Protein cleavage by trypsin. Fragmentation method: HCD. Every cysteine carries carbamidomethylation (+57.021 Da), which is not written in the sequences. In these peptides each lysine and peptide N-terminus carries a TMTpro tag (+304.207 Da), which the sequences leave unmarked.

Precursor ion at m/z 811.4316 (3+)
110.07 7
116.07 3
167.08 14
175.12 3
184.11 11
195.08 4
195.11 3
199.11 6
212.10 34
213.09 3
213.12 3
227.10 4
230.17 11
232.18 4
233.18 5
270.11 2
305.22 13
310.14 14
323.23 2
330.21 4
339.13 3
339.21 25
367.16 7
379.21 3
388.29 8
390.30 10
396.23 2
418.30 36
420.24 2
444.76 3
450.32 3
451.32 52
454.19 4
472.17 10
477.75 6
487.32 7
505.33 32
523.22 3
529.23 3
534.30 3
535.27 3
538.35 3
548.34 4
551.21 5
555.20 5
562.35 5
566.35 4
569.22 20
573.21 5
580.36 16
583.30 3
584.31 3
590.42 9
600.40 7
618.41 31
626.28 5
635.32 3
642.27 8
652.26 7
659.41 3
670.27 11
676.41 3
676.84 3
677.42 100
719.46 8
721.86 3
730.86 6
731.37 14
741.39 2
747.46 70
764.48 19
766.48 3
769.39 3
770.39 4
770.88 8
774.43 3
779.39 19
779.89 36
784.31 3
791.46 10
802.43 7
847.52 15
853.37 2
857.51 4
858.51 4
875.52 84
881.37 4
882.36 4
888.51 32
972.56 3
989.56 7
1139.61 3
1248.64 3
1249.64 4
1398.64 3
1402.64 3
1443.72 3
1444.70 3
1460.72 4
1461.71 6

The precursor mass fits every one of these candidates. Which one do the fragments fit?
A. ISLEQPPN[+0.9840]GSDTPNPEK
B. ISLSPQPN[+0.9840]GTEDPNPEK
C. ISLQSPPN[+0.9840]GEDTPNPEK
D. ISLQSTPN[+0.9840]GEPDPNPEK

Answer: A
A count of matched b and y ions gives 20 for A, 11 for B, 13 for C and 11 for D.

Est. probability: 0.95
Identified fragments:
184.11	int. PN-CO
195.11	int. PP
199.11	int. TP
212.10	int. PN
213.09	int. PN[+0.9840]
227.10	int. PE
270.11	int. PN[+0.9840]G
305.22	intact tag
310.14	int. PPN[+0.9840]
330.21	y(3)-H2O++
339.21	y(3)++
367.16	int. PPN[+0.9840]G
390.30	a(1)
396.23	y(4)++
418.30	b(1)
444.76	y(5)++
451.32	y(1)
454.19	int. PPN[+0.9840]GS
472.17	int. PN[+0.9840]GSD
487.32	b(2)-H2O
505.33	b(2)
562.35	y(2)-H2O
569.22	int. PPN[+0.9840]GSD
573.21	int. PN[+0.9840]GSDT
580.36	y(2)
590.42	a(3)
600.40	b(3)-H2O
618.41	b(3)
659.41	y(3)-H2O
677.42	y(3)
719.46	a(4)
721.86	y(11)-H2O++
730.86	y(11)++
747.46	b(4)
770.39	y(12)-H2O++
770.88	y(12)-NH3++
774.43	y(4)-NH3
779.39	y(12)++
791.46	y(4)
847.52	a(5)
857.51	b(5)-H2O
858.51	b(5)-H2O isotope
875.52	b(5)
888.51	y(5)
972.56	b(6)
989.56	y(6)
1248.64	y(9)
1249.64	y(9) isotope
1443.72	b(11)
1460.72	y(11)